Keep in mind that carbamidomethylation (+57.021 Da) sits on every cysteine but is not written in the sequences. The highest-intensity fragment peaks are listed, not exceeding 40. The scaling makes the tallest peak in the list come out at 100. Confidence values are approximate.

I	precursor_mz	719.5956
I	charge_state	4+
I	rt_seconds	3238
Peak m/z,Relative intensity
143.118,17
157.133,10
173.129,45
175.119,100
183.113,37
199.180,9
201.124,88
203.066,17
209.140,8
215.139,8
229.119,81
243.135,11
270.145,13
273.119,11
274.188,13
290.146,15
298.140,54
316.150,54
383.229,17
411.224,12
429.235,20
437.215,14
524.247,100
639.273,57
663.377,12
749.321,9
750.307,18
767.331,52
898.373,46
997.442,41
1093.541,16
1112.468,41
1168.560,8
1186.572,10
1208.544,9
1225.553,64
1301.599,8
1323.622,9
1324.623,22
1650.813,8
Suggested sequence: IDSLLENDR(+0.98)QQTHVLDVMQDSFDR, 30%; alternatively IDSLLEN(+0.98)DRQQTHVLDVMQDSFDR, 25%; alternatively IDSLLENDRQQ(+0.98)THVLDVMQDSFDR, 15%; alternatively IDSLLENDRQ(+0.98)QTHVLDVMQDSFDR, 15%
The doubt is over which residue is modified.
Protein match: Clusterin (CLU, Q29482)
Species: Equus caballus
Neutral mass: 2874.353 Da
Assignments, taking the likeliest candidate:
y1: 175.119
a2: 201.124
internal-DS: 203.066
internal-LE-CO: 215.139
b2: 229.119
internal-LE: 243.135
y2-NH3: 273.119
y2: 290.146
b3-H2O: 298.140
b3: 316.150
b4-H2O: 411.224
b4: 429.235
y3: 437.215
y4: 524.247
y5: 639.273
y6-H2O: 749.321
y6-NH3: 750.307
y6: 767.331
y7: 898.373
y8: 997.442
y9: 1112.468
b10-NH3: 1168.560
y10: 1225.553
y11: 1324.623
b14: 1650.813

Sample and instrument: The sample comes from Equus caballus. Experimental condition: material: synovial fluid; health: healthy; collection: post mortem, abattoir; extract: ProteoMiner low-abundance protein enrichment, on-bead tryptic digest. Enzyme used for proteolysis: trypsin. Data were collected on Q Exactive.